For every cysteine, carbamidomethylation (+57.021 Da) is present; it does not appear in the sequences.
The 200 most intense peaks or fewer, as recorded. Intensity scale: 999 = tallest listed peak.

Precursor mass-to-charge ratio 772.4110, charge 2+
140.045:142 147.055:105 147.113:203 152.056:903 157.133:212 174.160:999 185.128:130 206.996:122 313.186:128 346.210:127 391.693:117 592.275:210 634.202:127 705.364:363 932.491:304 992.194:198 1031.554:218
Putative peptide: ALQEAVQVLDMAQK
Estimated confidence: almost certain
Close rivals: -
Mods: none
Molecular formula: C66H114N18O22S
Calculated mass: 1542.8076 Da
Precursor error: -0.1 ppm
Intensity explained: 41%
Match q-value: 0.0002
Protein match: Mediator of RNA polymerase II transcription subunit 17 (mdt-17, Q9NAL4)
Position in protein: 175-188
Organism: Caenorhabditis elegans
Observed mass: 1542.807 Da
Identified fragments:
705.364 → y6
932.491 → y8
1031.554 → y9
157.133 → a2
592.275 → y5
147.113 → y1
185.128 → b2
313.186 → b3
346.210 → y3

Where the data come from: Derived from Caenorhabditis elegans. Whole-worm lysate pulldown with biotinylated modified RNA baits; TCEP reduction, iodoacetamide alkylation, Lys-C/trypsin digestion, C18 desalting; nano RP-LC (50 cm EASY-Spray C18, 4 h gradient) on Q Exactive, DDA top-15 HCD; MaxQuant, iBAQ. The sample: material: whole worm lysate, RNA bait pulldown; time: gravid adult; medium: NGM plates with E. coli HB101. Protease for the digest: trypsin. Data were collected on Q Exactive. These are deconvoluted peaks, so an ion of higher charge, the precursor included, can appear at its 1+ m/z.